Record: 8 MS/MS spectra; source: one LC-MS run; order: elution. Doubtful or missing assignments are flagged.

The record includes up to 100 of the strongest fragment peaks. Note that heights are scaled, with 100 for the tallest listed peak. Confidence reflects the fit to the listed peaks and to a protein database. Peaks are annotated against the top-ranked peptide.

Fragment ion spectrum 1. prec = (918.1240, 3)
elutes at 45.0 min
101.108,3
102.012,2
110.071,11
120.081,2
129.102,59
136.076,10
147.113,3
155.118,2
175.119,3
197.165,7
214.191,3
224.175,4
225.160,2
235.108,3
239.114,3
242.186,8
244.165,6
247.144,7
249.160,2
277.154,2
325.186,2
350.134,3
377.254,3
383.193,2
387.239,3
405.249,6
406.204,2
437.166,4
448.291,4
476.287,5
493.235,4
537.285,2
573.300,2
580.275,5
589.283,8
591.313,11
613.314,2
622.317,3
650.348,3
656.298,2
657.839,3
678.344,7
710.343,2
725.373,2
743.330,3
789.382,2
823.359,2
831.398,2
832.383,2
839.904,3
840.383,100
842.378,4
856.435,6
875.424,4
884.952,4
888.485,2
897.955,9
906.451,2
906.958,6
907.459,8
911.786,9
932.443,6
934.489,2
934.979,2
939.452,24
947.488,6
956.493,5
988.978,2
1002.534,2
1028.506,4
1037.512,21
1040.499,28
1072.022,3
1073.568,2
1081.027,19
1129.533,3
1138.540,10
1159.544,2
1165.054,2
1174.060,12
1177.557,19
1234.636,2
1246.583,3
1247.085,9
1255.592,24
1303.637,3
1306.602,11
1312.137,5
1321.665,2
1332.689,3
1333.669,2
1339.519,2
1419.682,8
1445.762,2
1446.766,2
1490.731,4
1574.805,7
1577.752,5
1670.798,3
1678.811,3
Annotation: 101.108 a1; 110.071 immonium H; 136.076 immonium Y; 175.119 y1; 214.191 a2; 224.175 b2-H2O; 225.160 b2-NH3; 235.108 internal YA; 239.114 internal HT; 242.186 b2; 249.160 internal IY-CO; 277.154 internal IY; 325.186 internal PLN; 350.134 internal YAD; 377.254 a3; 387.239 b3-H2O; 405.249 b3; 406.204 y4; 437.166 internal YADS; 448.291 a4; 476.287 b4; 493.235 y5; 537.285 b10²⁺; 573.300 b5-H2O; 580.275 y11-H2O²⁺; 589.283 y11²⁺; 591.313 b5; 622.317 b12-H2O²⁺; 650.348 a6; 656.298 y6; 657.839 b13-H2O²⁺; 678.344 b6; 710.343 y13²⁺; 743.330 y7; 789.382 y15²⁺; 823.359 y8-NH3; 831.398 y16-NH3²⁺; 839.904 y16²⁺; 840.383 y8; 856.435 b16²⁺; 875.424 y17²⁺; 888.485 b8; 897.955 b17-H2O²⁺; 906.958 b17²⁺; 907.459 b17²⁺ M+1; 911.786 parent-H2O³⁺; 932.443 y18²⁺; 939.452 y9; 947.488 b18-H2O²⁺; 956.493 b18²⁺; 988.978 y19²⁺; 1028.506 y20-H2O²⁺; 1037.512 y20²⁺; 1040.499 y10; 1072.022 y21-H2O²⁺; 1073.568 b10; 1081.027 y21²⁺; 1129.533 y22-H2O²⁺; 1138.540 y22²⁺; 1159.544 y11-H2O; 1174.060 y23²⁺; 1177.557 y11; 1246.583 y24-H2O²⁺; 1247.085 y24-NH3²⁺; 1255.592 y24²⁺; 1306.602 y12; 1312.137 y25²⁺; 1332.689 b13; 1419.682 y13; 1445.762 b14; 1446.766 b14 M+1; 1490.731 y14; 1574.805 b15; 1577.752 y15; 1678.811 y16
Best match: KIYADSPLNATSALEHTVPSYSSSGR with an M+1 precursor
Probability correct: 99%
Other candidates: none
Mods: none
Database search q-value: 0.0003
Source protein: Cardiomyopathy-associated protein 5 (CMYA5, Q8N3K9)

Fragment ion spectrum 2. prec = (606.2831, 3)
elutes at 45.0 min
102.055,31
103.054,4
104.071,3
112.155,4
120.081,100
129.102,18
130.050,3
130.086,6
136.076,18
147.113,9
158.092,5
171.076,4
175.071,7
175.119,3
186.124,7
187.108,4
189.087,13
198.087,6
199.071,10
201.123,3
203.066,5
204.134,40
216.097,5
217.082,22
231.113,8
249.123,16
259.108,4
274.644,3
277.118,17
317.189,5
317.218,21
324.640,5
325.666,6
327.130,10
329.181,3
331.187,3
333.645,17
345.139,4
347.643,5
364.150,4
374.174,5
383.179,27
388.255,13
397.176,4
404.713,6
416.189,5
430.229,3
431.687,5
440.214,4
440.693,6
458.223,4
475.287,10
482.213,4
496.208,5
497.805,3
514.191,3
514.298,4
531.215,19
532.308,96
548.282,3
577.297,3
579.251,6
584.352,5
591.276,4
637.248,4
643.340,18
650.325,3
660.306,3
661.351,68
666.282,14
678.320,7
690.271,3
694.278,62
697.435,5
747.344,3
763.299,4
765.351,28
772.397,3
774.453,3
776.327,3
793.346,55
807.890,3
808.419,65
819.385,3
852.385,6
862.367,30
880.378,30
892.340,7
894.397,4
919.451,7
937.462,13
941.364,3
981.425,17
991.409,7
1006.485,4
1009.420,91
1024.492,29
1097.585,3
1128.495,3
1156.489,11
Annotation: 102.055 immonium E; 120.081 immonium F; 129.102 y1-H2O; 130.086 y1-NH3; 136.076 immonium Y; 147.113 y1; 175.071 a2; 186.124 y2-H2O; 187.108 y2-NH3; 189.087 internal SQ(deam)-CO; 198.087 internal GSA-H2O; 199.071 internal SQ(deam)-H2O; 203.066 b2; 204.134 y2; 216.097 internal GSA; 217.082 internal SQ(deam); 249.123 internal Q(deam)F-CO; 277.118 internal Q(deam)F; 317.218 y3; 329.181 internal GSAL; 345.139 internal EGSA; 347.643 b6²⁺; 364.150 internal SQ(deam)F; 388.255 y4; 397.176 b7²⁺; 404.713 y8²⁺; 416.189 b4; 431.687 b8-H2O²⁺; 440.693 b8²⁺; 475.287 y5; 496.208 b9-H2O²⁺; 514.191 b5-NH3; 514.298 y6-H2O; 531.215 b5; 532.308 y6; 643.340 y7-H2O; 661.351 y7; 666.282 a6; 694.278 b6; 765.351 a7; 776.327 b7-NH3; 793.346 b7; 807.890 y15²⁺; 808.419 y8; 852.385 a8; 862.367 b8-H2O; 880.378 b8; 919.451 y9-H2O; 937.462 y9; 981.425 a9; 991.409 b9-H2O; 1006.485 y10-H2O; 1009.420 b9; 1024.492 y10; 1128.495 a10; 1156.489 b10
Best match: DSGRDYVSQ(deam)FEGSALGK
Probability correct: 99%
Other candidates: none
Mods: deamidation on Q9
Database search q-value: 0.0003
Source protein: Apolipoprotein A-I (APOA1, P02647)

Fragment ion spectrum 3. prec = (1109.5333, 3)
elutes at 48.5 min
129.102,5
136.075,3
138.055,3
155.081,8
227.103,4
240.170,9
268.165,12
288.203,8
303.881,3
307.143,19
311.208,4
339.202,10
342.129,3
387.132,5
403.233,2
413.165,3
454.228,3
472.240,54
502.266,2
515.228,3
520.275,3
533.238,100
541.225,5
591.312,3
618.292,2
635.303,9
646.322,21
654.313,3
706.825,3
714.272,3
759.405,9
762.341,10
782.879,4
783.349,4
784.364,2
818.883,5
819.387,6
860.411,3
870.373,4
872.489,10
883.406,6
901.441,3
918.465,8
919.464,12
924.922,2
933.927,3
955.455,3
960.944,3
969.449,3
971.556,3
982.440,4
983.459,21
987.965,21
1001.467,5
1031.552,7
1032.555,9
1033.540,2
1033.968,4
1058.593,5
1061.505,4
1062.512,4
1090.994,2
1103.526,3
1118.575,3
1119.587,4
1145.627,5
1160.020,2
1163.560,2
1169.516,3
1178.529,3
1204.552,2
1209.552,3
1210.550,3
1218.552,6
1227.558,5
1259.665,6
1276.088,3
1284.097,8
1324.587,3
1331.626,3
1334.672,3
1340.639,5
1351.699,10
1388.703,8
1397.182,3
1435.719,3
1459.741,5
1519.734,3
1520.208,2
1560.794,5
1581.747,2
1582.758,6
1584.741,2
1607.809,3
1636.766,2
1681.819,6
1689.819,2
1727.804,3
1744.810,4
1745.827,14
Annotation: 129.102 y1-H2O; 155.081 b2-CH4SO; 227.103 internal PE; 307.143 y2; 342.129 internal PED; 387.132 internal PEC(cam); 413.165 internal PEDA; 472.240 internal QLET; 515.228 y4-H2O; 533.238 y4; 541.225 internal PEDAQ; 618.292 b6; 646.322 y5; 759.405 y6; 762.341 b14²⁺; 818.883 b15²⁺; 819.387 b15²⁺ M+1; 870.373 b8; 872.489 y7; 883.406 b16²⁺; 919.464 b9-CH4SO; 924.922 b17-H2O²⁺; 933.927 b17²⁺; 960.944 b18-NH3²⁺; 969.449 b18²⁺; 971.556 y8; 983.459 b9; 1033.968 b19²⁺; 1058.593 y9; 1062.512 b10-H2O; 1090.994 b20²⁺; 1103.526 parent-NH3³⁺; 1145.627 y10; 1163.560 y21-NH3²⁺; 1169.516 b22-NH3²⁺; 1209.552 b11; 1210.550 b11 M+1; 1218.552 b23-H2O²⁺; 1227.558 b23²⁺; 1259.665 y11; 1284.097 b24²⁺; 1324.587 b12; 1331.626 b25-H2O²⁺; 1340.639 b25²⁺; 1388.703 y12; 1397.182 b26²⁺; 1459.741 y13; 1560.794 y14; 1581.747 b29-NH3²⁺; 1636.766 b15; 1689.819 y15
Best match: AM(ox)KDGVHDIPEDAQLETAENSSVIIIPEC(cam)K with an M+1 precursor
Probability correct: 99%
Other candidates: none
Mods: oxidation on M2 and carbamidomethylation on C29
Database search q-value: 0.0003
Source protein: Titin (TTN, Q8WZ42)

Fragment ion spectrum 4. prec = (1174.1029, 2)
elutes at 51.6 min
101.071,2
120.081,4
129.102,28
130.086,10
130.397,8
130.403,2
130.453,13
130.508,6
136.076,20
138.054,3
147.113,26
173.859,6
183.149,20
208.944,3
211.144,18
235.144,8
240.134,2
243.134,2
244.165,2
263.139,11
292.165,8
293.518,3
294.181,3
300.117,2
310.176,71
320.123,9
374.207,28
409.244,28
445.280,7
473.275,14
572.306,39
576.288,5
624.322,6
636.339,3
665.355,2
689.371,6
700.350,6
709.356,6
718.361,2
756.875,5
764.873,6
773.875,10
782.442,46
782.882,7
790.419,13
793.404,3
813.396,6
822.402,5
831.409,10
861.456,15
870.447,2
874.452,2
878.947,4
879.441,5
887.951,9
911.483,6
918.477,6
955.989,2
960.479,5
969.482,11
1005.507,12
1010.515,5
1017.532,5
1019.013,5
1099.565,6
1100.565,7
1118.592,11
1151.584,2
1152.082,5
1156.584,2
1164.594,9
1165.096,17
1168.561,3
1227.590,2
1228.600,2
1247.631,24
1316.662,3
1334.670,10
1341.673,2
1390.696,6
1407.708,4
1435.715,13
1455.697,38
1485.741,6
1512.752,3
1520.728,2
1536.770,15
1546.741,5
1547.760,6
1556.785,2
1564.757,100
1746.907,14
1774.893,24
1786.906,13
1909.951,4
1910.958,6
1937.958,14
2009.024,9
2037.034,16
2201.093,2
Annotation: 120.081 immonium F; 129.102 y1-H2O; 130.086 y1-NH3; 136.076 immonium Y; 147.113 y1; 183.149 internal PI-CO; 211.144 internal PI; 235.144 internal YV-CO; 243.134 internal LE; 263.139 internal YV; 292.165 y2-H2O; 310.176 y2; 374.207 internal PIY; 409.244 y3; 473.275 internal PIYV; 572.306 y4; 576.288 b5; 624.322 b12²⁺; 636.339 internal PIYVY; 689.371 b6; 709.356 b14-H2O²⁺; 718.361 b14²⁺; 773.875 b15-H2O²⁺; 782.442 y6; 782.882 b15²⁺; 790.419 b7; 822.402 b16-H2O²⁺; 831.409 b16²⁺; 861.456 b8; 878.947 b17-H2O²⁺; 879.441 b17-NH3²⁺; 887.951 b17²⁺; 911.483 y7; 918.477 b9; 960.479 b18-H2O²⁺; 969.482 b18²⁺; 1005.507 b10; 1019.013 b19²⁺; 1099.565 y9; 1100.565 y9 M+1; 1118.592 b11; 1164.594 parent-H2O²⁺; 1165.096 parent-NH3²⁺; 1228.600 y10; 1247.631 b12; 1316.662 b13-H2O; 1334.670 b13; 1435.715 b14; 1485.741 y13; 1536.770 a15; 1546.741 b15-H2O; 1556.785 y14; 1564.757 b15; 1746.907 a17; 1774.893 b17; 1909.951 a18; 1910.958 a18 M+1; 1937.958 b18; 2009.024 a19; 2037.034 b19
Best match: GRTFNLTAGSLESTEPIYVYK with an M+1 precursor
Probability correct: 99%
Other candidates: none
Mods: none
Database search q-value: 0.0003
Source protein: Pyridoxal-dependent decarboxylase domain-containing protein 1 (PDXDC1, Q6P996)

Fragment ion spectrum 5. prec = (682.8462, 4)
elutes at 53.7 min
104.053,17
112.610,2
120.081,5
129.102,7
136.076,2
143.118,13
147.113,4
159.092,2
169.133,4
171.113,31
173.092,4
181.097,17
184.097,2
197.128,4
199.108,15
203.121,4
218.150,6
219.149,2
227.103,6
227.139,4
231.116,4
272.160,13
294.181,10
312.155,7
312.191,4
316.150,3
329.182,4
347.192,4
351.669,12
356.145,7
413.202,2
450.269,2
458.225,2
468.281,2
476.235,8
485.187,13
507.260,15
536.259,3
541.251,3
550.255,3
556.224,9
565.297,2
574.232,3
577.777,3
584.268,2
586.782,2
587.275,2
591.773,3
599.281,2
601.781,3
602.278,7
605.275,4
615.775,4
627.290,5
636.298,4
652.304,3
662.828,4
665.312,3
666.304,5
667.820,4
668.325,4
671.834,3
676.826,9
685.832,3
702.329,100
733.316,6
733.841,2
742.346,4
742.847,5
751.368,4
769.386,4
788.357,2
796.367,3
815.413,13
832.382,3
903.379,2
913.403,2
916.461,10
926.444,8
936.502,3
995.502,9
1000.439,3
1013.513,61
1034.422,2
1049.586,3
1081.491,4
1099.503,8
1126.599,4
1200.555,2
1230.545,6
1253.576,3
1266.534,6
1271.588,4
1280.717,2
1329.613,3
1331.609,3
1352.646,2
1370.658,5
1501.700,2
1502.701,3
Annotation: 104.053 immonium M; 129.102 y1-H2O; 143.118 a2; 147.113 y1; 159.092 immonium W; 169.133 internal PV-CO; 171.113 b2; 173.092 internal AT; 181.097 internal TP-H2O; 197.128 internal PV; 199.108 internal TP; 203.121 internal VM-CO; 218.150 y2; 227.103 internal PE; 231.116 internal VM; 272.160 b3; 294.181 internal LPT-H2O; 312.155 internal PVD; 312.191 internal LPT; 329.182 y3-H2O; 347.192 y3; 351.669 y6²⁺; 356.145 internal PEE; 413.202 internal TPVD; 450.269 b5-H2O; 458.225 y4-H2O; 468.281 b5; 476.235 y4; 485.187 internal PEEE; 507.260 y9²⁺; 556.224 internal PEEEA; 565.297 b6-H2O; 584.268 b11-NH3²⁺; 605.275 y5; 627.290 b12-H2O²⁺; 636.298 b12²⁺; 676.826 b13-H2O²⁺; 685.832 b13²⁺; 702.329 y6; 742.346 b14-H2O²⁺; 742.847 b14-H2O²⁺ M+1; 769.386 b7; 815.413 y7; 916.461 y8; 1013.513 y9; 1126.599 y10; 1253.576 b12-H2O; 1271.588 b12; 1352.646 b13-H2O; 1370.658 b13; 1501.700 b14; 1502.701 b14 M+1
Best match: VATPVDWKDGDSVMVLPTIPEEEAK with an M+2 precursor
Probability correct: 99%
Other candidates: none
Mods: none
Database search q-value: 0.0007
Source protein: Peroxiredoxin-6 (PRDX6, P30041)

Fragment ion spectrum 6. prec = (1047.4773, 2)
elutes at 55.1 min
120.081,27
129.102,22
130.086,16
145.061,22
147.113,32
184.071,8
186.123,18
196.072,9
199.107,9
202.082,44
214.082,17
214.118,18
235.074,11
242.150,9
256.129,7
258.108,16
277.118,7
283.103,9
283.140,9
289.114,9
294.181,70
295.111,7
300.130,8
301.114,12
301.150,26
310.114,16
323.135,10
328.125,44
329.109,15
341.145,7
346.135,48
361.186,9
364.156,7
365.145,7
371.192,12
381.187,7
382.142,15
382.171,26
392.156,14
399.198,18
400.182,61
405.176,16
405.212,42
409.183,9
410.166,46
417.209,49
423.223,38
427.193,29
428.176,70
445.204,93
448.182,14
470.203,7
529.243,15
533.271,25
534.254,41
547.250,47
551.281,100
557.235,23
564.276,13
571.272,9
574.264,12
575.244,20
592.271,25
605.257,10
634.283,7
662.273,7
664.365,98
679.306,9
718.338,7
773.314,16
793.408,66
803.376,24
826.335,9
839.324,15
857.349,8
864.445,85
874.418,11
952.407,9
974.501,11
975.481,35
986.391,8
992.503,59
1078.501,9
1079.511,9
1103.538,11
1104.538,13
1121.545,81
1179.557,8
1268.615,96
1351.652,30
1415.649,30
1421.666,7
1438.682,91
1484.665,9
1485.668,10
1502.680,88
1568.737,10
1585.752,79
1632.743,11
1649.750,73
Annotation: 120.081 immonium F; 129.102 y1-H2O; 130.086 y1-NH3; 145.061 b2; 147.113 y1; 184.071 internal SN-H2O; 186.123 internal NV-CO; 202.082 internal SN; 214.082 b3-H2O; 214.118 internal NV; 235.074 internal SM(ox); 242.150 internal IQ; 258.108 internal EQ; 277.118 internal FE; 283.140 internal SNV-H2O; 289.114 internal SSN; 294.181 y2; 295.111 internal M(ox)F; 301.150 internal SNV; 328.125 b4-H2O; 329.109 b4-NH3; 346.135 b4; 361.186 internal NVF; 371.192 internal Q(deam)IQ; 382.142 internal FSM(ox); 405.176 internal FEQ; 405.212 y3-H2O; 417.209 a5; 423.223 y3; 427.193 b5-H2O; 428.176 b5-NH3; 445.204 b5; 533.271 y4-H2O; 534.254 y4-NH3; 551.281 y4; 564.276 a6; 574.264 b6-H2O; 575.244 b6-NH3; 592.271 b6; 662.273 b7-NH3; 664.365 y5; 679.306 b7; 793.408 y6; 826.335 b8; 864.445 y7; 974.501 y8-H2O; 975.481 y8-NH3; 992.503 y8; 1103.538 y9-H2O; 1104.538 y9-H2O M+1; 1121.545 y9; 1268.615 y10; 1351.652 y11-CH4SO; 1415.649 y11; 1438.682 y12-CH4SO; 1484.665 y12-H2O; 1485.668 y12-H2O M+1; 1502.680 y12; 1585.752 y13-CH4SO; 1649.750 y13
Best match: GSSNVFSM(ox)FEQAQ(deam)IQEFK
Probability correct: 99%
Other candidates: none
Mods: oxidation on M8 and deamidation on Q13
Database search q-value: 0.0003
Source protein: Myosin regulatory light chain 2, atrial isoform (MYL7, Q01449)

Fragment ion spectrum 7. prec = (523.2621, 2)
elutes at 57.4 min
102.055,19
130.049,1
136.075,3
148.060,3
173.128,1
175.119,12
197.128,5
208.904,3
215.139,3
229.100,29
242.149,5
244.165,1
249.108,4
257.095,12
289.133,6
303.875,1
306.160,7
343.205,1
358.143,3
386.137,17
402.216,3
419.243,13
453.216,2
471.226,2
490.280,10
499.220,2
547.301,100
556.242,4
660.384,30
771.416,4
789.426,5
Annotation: 102.055 immonium E; 175.119 y1; 229.100 a2; 242.149 internal IGA; 257.095 b2; 289.133 y2-NH3; 306.160 y2; 358.143 a3; 386.137 b3; 402.216 y3-NH3; 419.243 y3; 471.226 a4; 490.280 y4; 499.220 b4; 547.301 y5; 556.242 b5; 660.384 y6; 771.416 y7-H2O; 789.426 y7
Best match: C(pyrocam)LEIGALMR
Probability correct: 75%
Other candidates: none

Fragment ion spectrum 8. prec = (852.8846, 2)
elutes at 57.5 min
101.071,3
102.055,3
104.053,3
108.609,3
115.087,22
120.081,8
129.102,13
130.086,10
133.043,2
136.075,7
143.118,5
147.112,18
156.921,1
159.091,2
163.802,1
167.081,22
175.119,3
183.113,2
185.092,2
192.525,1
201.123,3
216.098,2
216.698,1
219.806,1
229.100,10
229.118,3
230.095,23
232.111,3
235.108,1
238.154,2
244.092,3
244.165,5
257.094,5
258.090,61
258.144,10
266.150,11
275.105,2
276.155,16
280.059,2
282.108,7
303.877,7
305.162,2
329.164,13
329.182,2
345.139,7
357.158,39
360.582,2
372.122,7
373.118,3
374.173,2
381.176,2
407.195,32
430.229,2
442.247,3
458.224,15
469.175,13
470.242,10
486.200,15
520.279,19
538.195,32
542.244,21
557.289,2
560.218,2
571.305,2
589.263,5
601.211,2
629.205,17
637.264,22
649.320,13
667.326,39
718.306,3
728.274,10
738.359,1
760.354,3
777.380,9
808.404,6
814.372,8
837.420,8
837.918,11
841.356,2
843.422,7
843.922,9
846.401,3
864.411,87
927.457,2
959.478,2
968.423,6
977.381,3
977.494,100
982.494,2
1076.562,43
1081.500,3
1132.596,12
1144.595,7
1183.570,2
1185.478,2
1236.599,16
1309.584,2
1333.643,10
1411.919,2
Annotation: 101.071 immonium Q; 102.055 immonium E; 104.053 immonium M; 129.102 y1-H2O; 130.086 y1-NH3; 133.043 immonium C(cam); 147.112 y1; 183.113 internal IS-H2O; 201.123 internal IS; 216.098 internal SQ; 229.100 a2; 229.118 internal LD; 230.095 internal PC(cam)-CO; 257.094 b2; 258.090 internal PC(cam); 258.144 y2-H2O; 276.155 y2; 329.182 internal ISQ; 345.139 internal SQE; 357.158 internal PC(cam)V; 372.122 b3; 373.118 internal DPC(cam); 374.173 internal EIM; 407.195 y3; 458.224 internal ISQE; 469.175 b4; 470.242 internal PC(cam)VI; 486.200 internal LDPC(cam); 520.279 y4; 601.211 a5; 629.205 b5; 649.320 y5; 667.326 y11²⁺; 728.274 b6; 760.354 y6-NH3; 777.380 y6; 841.356 b7; 846.401 y7-H2O; 864.411 y7; 959.478 y8-H2O; 977.494 y8; 1076.562 y9; 1185.478 b10; 1236.599 y10; 1333.643 y11
Best match: C(pyrocam)LDPC(cam)VISQEIMEK
Probability correct: 75%
Other candidates: none

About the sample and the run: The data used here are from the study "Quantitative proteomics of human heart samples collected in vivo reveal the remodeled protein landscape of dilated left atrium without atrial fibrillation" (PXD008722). Species sampled: Homo sapiens. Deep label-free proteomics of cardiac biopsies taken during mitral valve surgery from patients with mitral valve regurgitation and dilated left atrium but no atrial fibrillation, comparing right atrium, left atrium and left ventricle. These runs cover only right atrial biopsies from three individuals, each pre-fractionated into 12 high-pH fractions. enzyme=trypsin. Mass spectrometer: Q Exactive. Fragmentation method: HCD.